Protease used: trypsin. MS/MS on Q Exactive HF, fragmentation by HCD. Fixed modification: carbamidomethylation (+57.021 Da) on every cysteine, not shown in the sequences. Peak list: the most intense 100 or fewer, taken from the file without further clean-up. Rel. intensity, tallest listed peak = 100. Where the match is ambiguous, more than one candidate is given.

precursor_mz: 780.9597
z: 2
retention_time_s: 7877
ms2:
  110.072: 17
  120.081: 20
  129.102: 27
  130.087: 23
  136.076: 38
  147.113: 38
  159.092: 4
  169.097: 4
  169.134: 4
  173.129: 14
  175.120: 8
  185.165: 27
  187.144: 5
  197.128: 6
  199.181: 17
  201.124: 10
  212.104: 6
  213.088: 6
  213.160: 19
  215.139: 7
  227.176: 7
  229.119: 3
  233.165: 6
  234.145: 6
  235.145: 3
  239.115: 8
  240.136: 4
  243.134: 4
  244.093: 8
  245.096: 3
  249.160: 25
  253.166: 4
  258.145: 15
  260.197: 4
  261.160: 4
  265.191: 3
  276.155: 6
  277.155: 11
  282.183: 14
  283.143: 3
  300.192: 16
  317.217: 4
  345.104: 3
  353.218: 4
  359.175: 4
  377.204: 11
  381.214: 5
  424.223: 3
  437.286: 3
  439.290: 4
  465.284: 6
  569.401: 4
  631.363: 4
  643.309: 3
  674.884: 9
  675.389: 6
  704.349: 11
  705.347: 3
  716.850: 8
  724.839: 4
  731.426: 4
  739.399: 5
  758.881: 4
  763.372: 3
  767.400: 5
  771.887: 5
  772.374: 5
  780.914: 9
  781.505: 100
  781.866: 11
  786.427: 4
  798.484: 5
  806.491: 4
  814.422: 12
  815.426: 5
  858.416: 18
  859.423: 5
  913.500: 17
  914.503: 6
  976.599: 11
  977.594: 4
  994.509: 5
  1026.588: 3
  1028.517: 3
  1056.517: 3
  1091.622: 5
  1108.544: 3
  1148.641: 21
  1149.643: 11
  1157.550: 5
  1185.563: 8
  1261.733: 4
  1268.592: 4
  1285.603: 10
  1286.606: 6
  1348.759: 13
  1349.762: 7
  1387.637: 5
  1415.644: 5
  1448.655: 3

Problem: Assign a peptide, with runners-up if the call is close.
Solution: VLSIGDGIARVYGLK
Estimated confidence: 0.99
Competing matches: nothing close

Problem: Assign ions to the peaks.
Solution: y1-H2O 129.102; y1-NH3 130.087; immonium Y 136.076; y1 147.113; a2 185.165; b2 213.160; internal-SIG-H2O 240.136; internal-SIG 258.145; y2 260.197; b3-H2O 282.183; b3 300.192; y3 317.217; y12++ 631.363; y13++ 674.884; y13++ iso1 675.389; y14++ 731.426; y7 806.491; y9 976.599; y9 iso1 977.594; y10 1091.622; y11 1148.641; y11 iso1 1149.643; y12 1261.733; y13 1348.759; y13 iso1 1349.762

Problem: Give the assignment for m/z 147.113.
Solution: The ion at m/z 147.113 is y1, corresponding to the last residue (K), charge 1+.

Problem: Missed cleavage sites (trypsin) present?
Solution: Missed sites: 1, after R10.

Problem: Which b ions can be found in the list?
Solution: b2 and b3.

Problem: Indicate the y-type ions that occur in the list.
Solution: y1, y2, y3, y7, y9, y10, y11, y12, y13 and y14.